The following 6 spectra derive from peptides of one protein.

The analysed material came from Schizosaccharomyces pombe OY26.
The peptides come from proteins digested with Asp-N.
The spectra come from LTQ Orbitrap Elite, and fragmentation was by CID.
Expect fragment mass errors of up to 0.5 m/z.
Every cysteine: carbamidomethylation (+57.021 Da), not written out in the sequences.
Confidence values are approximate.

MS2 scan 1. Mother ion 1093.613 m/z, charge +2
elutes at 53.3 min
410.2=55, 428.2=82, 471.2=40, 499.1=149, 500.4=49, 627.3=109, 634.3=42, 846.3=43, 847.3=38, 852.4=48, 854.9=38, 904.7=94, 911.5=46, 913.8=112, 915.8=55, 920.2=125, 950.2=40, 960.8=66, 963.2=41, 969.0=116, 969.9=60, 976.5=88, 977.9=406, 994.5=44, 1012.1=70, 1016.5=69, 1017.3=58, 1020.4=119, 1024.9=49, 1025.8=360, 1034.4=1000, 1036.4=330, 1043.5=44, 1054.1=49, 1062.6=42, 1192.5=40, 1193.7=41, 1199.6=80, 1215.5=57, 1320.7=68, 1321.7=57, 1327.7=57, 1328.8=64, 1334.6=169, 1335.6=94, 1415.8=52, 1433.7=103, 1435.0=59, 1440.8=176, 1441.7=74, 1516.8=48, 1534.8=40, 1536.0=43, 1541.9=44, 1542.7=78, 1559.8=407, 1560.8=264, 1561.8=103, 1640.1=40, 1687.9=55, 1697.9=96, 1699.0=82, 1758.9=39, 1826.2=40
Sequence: DIKAAKPKPENKLTYQQLT
Reliability: confident
Interpreted peaks: 410.2: b4-H2O, 428.2: b4, 499.1: b5, 627.3: b6, 634.3: y5-H2O, 852.4: b8, 904.7: b16-H2O^2, 913.8: b16^2, 976.5: y8-H2O, 977.9: b17^2, 994.5: y8, 1034.4: b18^2, 1036.4: y18^2, 1192.5: b11, 1320.7: b12, 1321.7: b12 M+1, 1334.6: y11, 1335.6: y11 M+1, 1415.8: b13-H2O, 1433.7: b13, 1516.8: b14-H2O, 1534.8: b14, 1536.0: b14 M+1, 1541.9: y13-H2O, 1542.7: y13-NH3, 1559.8: y13, 1560.8: y13 M+1, 1687.9: y14, 1697.9: b15, 1699.0: b15 M+1, 1758.9: y15

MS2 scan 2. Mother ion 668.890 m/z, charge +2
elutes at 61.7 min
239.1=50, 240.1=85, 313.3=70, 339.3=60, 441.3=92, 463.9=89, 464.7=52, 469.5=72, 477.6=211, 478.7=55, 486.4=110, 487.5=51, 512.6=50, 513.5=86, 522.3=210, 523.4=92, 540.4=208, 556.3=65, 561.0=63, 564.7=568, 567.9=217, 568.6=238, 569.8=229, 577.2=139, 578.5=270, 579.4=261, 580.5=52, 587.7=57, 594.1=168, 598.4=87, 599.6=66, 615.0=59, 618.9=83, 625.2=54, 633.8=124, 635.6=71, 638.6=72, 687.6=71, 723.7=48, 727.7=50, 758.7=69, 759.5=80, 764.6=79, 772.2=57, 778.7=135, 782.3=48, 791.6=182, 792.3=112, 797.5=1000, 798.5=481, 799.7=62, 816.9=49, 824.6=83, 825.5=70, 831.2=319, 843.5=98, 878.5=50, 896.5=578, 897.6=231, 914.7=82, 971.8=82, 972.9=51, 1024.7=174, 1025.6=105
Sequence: AIQKVFARQIY
Reliability: confident
Interpreted peaks: 313.3: b3, 441.3: b4, 522.3: b5-H2O or b9^2, 540.4: b5, 577.2: y9^2, 578.5: b10^2, 579.4: y4, 580.5: y4 M+1, 797.5: y6, 798.5: y6 M+1, 878.5: y7-H2O, 896.5: y7, 914.7: b8, 1024.7: y8

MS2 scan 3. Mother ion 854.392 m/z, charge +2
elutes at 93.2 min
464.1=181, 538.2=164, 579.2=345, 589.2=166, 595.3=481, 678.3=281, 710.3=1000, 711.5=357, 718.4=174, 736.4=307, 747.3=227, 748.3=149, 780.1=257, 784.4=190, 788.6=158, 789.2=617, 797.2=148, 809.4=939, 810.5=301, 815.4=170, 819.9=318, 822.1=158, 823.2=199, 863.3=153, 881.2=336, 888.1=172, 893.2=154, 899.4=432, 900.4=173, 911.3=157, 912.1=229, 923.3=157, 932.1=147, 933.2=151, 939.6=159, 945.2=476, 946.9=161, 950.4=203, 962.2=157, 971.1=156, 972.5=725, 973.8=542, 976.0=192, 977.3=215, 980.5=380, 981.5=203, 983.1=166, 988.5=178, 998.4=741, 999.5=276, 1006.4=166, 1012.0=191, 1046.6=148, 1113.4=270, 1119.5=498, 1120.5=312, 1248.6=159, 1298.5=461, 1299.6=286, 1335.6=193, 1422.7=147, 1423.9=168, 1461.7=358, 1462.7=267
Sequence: DVASSEFYVDGKYDL
Reliability: confident
Interpreted peaks: 538.2: y4, 589.2: b6, 595.3: y5, 710.3: y6, 711.5: y6 M+1, 736.4: b7, 747.3: y13^2, 797.2: y14^2, 809.4: y7, 810.5: y7 M+1, 899.4: b8, 900.4: b8 M+1, 972.5: y8, 998.4: b9, 999.5: b9 M+1, 1113.4: b10, 1119.5: y9, 1120.5: y9 M+1, 1248.6: y10, 1298.5: b12, 1299.6: b12 M+1, 1335.6: y11, 1422.7: y12, 1461.7: b13, 1462.7: b13 M+1

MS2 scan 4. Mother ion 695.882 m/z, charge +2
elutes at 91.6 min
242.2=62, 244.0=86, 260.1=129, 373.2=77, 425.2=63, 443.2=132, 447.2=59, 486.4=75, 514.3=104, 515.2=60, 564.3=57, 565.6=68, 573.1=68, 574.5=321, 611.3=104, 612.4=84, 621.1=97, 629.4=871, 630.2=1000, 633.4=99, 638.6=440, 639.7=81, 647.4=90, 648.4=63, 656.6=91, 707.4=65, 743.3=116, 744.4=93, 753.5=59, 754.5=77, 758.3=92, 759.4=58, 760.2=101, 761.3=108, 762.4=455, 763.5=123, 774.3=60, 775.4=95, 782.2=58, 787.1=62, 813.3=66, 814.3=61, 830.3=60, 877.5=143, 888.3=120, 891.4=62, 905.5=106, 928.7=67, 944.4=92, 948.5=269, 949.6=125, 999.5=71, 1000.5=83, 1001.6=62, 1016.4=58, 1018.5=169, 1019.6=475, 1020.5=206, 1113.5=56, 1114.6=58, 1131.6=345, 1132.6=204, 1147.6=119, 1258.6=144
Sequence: DQKAADEFLLKL
Reliability: confident
Interpreted peaks: 242.2: y2-H2O, 244.0: b2, 260.1: y2, 373.2: y3, 425.2: b4-H2O, 443.2: b4, 486.4: y4, 514.3: b5, 574.5: y10^2, 611.3: b6-H2O, 629.4: b6, 630.2: b11^2, 633.4: y5, 638.6: y11^2, 758.3: b7, 759.4: b7 M+1, 762.4: y6, 763.5: y6 M+1, 877.5: y7, 888.3: b8-NH3, 905.5: b8, 948.5: y8, 949.6: y8 M+1, 1000.5: b9-H2O, 1018.5: b9, 1019.6: y9, 1020.5: y9 M+1, 1113.5: b10-H2O, 1114.6: b10-NH3, 1131.6: b10, 1132.6: b10 M+1, 1147.6: y10

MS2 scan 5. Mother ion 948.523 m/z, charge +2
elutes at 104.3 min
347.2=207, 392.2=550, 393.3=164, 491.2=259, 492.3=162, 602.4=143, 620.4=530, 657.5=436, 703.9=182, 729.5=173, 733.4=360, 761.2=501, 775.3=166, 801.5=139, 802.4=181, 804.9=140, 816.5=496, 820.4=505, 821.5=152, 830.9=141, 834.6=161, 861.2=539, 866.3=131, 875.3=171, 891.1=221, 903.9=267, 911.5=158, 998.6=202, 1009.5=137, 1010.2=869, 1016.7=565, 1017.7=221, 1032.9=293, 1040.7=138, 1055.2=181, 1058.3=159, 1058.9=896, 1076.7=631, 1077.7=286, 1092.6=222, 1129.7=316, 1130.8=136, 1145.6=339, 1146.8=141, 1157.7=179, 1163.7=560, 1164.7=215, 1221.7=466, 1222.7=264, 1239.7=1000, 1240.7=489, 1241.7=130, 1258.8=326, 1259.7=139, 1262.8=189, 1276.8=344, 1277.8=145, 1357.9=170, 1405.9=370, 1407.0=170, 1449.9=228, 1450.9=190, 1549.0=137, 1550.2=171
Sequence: DLYVELSKKYPIVSIE
Reliability: confident
Interpreted peaks: 392.2: b3, 393.3: b3 M+1, 491.2: b4, 602.4: b5-H2O, 620.4: b5, 657.5: y6, 733.4: b6, 802.4: b7-H2O or y7-H2O, 820.4: b7 or y7, 834.6: y14^2, 891.1: y15^2, 1076.7: y9, 1077.7: y9 M+1, 1163.7: y10, 1164.7: y10 M+1, 1221.7: b10-H2O, 1239.7: b10, 1240.7: b10 M+1, 1276.8: y11, 1277.8: y11 M+1, 1405.9: y12, 1407.0: y12 M+1, 1449.9: b12, 1450.9: b12 M+1, 1549.0: b13

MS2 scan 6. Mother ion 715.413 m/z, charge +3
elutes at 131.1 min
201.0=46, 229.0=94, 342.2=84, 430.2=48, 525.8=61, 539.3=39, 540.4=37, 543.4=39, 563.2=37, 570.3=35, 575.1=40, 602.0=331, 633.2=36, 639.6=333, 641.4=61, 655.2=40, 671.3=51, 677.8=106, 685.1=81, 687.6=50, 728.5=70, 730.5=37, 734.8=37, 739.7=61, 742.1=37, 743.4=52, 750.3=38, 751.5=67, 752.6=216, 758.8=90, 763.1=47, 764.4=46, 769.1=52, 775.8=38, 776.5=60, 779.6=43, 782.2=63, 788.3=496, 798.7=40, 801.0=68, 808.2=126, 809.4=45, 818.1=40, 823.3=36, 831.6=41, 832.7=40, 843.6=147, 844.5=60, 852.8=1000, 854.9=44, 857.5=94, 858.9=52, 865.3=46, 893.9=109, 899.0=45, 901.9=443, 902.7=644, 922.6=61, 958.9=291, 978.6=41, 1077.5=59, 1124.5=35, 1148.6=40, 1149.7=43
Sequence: DLIVEAINKAGYEGKIKIGL
Reliability: confident
Interpreted peaks: 201.0: a2, 229.0: b2, 342.2: b3, 430.2: y4, 539.3: y10^2, 543.4: y5, 570.3: b5, 602.0: y17^3, 639.6: y18^3, 641.4: b6, 728.5: y7, 752.6: y14^2, 788.3: y15^2, 843.6: y16-H2O^2, 852.8: y16^2, 857.5: y8, 901.9: y17^2, 958.9: y18^2, 1148.6: y11

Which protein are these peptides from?
Enolase 1-1 (eno101, P40370).

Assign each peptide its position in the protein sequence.
AIQKVFARQIY (2-12), DQKAADEFLLKL (86-97), DLIVEAINKAGYEGKIKIGL (226-245), DVASSEFYVDGKYDL (246-260), DIKAAKPKPENKLTYQQLT (261-279), DLYVELSKKYPIVSIE (280-295).

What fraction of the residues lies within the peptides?
93 of its 439 residues (21%).